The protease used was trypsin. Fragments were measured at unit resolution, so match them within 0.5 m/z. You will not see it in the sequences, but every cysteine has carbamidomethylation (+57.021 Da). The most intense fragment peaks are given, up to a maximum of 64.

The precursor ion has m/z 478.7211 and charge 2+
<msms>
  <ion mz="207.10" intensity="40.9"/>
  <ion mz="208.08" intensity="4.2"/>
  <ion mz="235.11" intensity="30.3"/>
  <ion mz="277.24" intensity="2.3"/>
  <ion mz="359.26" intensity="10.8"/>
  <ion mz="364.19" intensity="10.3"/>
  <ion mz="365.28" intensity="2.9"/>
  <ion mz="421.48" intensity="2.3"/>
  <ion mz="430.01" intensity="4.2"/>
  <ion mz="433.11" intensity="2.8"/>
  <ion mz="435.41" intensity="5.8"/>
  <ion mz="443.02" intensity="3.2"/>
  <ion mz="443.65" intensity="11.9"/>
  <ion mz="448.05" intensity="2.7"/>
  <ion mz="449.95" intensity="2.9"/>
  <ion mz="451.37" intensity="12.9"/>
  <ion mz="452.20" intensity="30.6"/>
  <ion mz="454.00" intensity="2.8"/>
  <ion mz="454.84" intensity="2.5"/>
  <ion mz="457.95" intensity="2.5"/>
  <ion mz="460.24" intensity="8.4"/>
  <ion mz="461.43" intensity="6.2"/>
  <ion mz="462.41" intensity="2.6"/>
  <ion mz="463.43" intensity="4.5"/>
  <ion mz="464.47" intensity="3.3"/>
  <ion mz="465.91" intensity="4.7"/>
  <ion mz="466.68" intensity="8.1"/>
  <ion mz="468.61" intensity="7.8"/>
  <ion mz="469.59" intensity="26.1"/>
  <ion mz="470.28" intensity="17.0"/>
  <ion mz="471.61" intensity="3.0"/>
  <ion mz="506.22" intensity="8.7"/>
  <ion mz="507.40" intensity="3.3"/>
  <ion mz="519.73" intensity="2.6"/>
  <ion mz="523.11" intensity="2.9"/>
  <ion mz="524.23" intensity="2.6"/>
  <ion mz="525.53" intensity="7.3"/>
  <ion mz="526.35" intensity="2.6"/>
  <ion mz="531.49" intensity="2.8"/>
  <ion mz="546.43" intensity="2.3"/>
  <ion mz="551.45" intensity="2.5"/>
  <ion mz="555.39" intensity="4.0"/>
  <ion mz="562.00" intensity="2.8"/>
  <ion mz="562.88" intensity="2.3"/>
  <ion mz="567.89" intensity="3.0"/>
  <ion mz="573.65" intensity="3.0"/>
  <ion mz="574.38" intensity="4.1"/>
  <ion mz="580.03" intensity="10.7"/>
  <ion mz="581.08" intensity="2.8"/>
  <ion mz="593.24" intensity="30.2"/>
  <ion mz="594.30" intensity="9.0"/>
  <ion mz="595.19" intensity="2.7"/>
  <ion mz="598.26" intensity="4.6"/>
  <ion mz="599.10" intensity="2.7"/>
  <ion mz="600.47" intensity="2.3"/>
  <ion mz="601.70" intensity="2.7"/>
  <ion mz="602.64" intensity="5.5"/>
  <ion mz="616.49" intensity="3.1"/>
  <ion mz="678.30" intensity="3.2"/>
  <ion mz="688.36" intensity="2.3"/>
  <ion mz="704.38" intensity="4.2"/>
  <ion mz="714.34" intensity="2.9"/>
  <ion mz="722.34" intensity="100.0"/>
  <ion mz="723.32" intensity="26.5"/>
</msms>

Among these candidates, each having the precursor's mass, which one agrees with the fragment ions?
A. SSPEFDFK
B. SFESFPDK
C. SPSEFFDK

Candidate B, SFESFPDK. Matches (b and y ions) = 1 for A, 9 for B and 1 for C.

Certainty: 99%
Peaks accounted for:
- 207.10: a2
- 235.11: b2
- 359.26: y3
- 364.19: b3
- 365.28: b3 M+1
- 469.59: p-H2O^2
- 506.22: y4
- 507.40: y4 M+1
- 593.24: y5
- 594.30: y5 M+1
- 598.26: b5
- 704.38: y6-H2O
- 722.34: y6
- 723.32: y6 M+1